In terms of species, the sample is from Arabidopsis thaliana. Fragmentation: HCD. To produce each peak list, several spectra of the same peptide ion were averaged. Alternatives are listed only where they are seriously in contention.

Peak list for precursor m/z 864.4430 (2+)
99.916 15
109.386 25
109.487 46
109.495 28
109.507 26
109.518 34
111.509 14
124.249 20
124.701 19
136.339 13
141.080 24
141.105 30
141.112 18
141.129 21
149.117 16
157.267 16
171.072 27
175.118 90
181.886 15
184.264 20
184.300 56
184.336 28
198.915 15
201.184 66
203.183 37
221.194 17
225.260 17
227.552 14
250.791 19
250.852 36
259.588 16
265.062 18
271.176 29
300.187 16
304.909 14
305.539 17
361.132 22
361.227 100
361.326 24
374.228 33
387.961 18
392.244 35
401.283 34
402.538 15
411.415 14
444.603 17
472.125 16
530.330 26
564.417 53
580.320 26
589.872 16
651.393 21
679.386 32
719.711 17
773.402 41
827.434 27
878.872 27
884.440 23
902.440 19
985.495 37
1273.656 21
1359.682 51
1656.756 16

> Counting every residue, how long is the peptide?
It contains 12 residues.

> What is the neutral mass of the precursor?
The expression (m/z − 1.00728) × 2 evaluates to 1726.871 Da.

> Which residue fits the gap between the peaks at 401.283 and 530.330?
That is a gap of 129.047, so it matches glutamate (E) (residue mass 129.043).

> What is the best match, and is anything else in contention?
* [iTRAQ8plex]-SSTVM[Oxidation]ENEEILR: 0.99

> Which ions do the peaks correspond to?
175.118  y1
271.176  y2-NH3
392.244  b1
401.283  y3
530.330  y4
580.320  b3
651.393  a4
679.386  b4
773.402  y6
884.440  y7-H2O
902.440  y7
985.495  y8-CH4SO

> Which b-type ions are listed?
b1, b3 and b4.

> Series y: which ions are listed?
y1, y3, y4, y6 and y7.